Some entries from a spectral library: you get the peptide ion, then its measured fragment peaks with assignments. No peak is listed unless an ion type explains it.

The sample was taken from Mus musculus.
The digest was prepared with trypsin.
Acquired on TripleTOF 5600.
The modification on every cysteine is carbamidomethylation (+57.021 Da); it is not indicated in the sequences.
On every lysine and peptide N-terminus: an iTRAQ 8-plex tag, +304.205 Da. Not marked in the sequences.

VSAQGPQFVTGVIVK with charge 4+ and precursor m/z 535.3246
1119.617 / 17 = b8
972.554 / 30 = b7
955.520 / 7 = b7-NH3
954.546 / 5 = b7-H2O
944.544 / 7 = a7
844.485 / 5 = b6
747.424 / 36 = b5
730.400 / 14 = b5-NH3
690.414 / 41 = b4
663.463 / 13 = y3
562.341 / 14 = b3
550.387 / 52 = y2
491.310 / 28 = b2
473.294 / 20 = b2-H2O
451.314 / 100 = y1
404.279 / 50 = b1
305.212 / 24 = tag ion
283.140 / 16 = int. QGP
Confidence in the match: 99%

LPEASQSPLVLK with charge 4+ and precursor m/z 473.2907
1017.547 / 6 = b7
715.428 / 8 = b4
663.473 / 7 = y3
644.393 / 10 = b3
564.404 / 23 = y2
451.316 / 85 = y1
418.295 / 100 = b1
390.298 / 15 = a1
305.211 / 81 = tag ion
Confidence in the match: 99%

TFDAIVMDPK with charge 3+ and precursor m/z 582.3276
951.555 / 7 = b6
893.521 / 2 = y5
852.477 / 48 = b5
834.466 / 2 = b5-H2O
824.478 / 13 = a5
794.439 / 6 = y4
739.392 / 100 = b4
721.373 / 3 = b4-H2O
711.398 / 9 = a4
668.354 / 99 = b3
663.393 / 6 = y3
650.346 / 7 = b3-H2O
553.319 / 7 = b2
548.368 / 89 = y2
535.317 / 3 = b2-H2O
525.326 / 3 = a2
451.316 / 50 = y1
438.246 / 3 = y5-H2O++
406.260 / 17 = b1
263.100 / 3 = int. FD
247.073 / 3 = int. MD
231.116 / 3 = int. VM
203.120 / 6 = int. VM-CO
104.052 / 4 = M immonium
Confidence in the match: 99%

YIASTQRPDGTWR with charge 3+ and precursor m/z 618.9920
1387.716 / 14 = y12
1186.545 / 11 = y10-NH3
1185.590 / 10 = y10-H2O
1099.530 / 15 = y9-NH3
870.424 / 15 = y7-NH3
731.346 / 37 = y6
721.416 / 15 = b4-H2O
685.355 / 11 = y12-H2O++
634.294 / 21 = y5
581.354 / 31 = b2
519.267 / 100 = y4
468.275 / 82 = b1
440.277 / 26 = a1
369.189 / 18 = int. RPD
361.203 / 17 = y2
344.170 / 22 = y2-NH3
175.118 / 55 = y1
159.089 / 31 = W immonium
136.077 / 38 = Y immonium
Confidence in the match: 99%